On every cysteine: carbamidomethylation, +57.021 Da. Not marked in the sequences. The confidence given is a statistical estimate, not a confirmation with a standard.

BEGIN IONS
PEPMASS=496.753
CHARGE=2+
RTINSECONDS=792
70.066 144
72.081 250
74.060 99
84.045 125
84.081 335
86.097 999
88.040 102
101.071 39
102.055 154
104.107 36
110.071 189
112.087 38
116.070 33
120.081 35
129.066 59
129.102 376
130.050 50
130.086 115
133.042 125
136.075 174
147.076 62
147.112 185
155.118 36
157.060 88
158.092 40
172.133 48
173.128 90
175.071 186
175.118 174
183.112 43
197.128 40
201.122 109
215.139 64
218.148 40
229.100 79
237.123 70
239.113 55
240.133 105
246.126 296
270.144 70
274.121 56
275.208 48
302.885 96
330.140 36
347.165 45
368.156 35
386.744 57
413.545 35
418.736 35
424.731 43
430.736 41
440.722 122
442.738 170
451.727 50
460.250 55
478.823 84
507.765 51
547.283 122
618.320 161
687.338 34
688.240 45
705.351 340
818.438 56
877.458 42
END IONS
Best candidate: SSLSASLGDR (0.99)
Modifications: none
Monoisotopic mass: 991.4934 Da
Share of listed intensity explained: 36%
Bond coverage: 7 of 9
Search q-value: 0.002
Peptide ends: one end was not made by the enzyme
Assigned peaks: 86.097: immonium L/I; 88.040: immonium D; 112.087: immonium R-17; 147.076: a2; 157.060: b2-18; 158.092: y1-17; 175.071: b2; 175.118: y1; 270.144: b3-18; 330.140: y3-17; 347.165: y3; 460.250: y4; 547.283: y5; 618.320: y6; 687.338: y7-18; 705.351: y7; 818.438: y8

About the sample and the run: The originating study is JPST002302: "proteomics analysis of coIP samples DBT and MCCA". Sample organism: Mus musculus. Recorded for this sample: genotype: wild type; treatment: IgG control pull-down. The protease used was trypsin. The mass spectrometer used was Q Exactive, with HCD as the fragmentation method.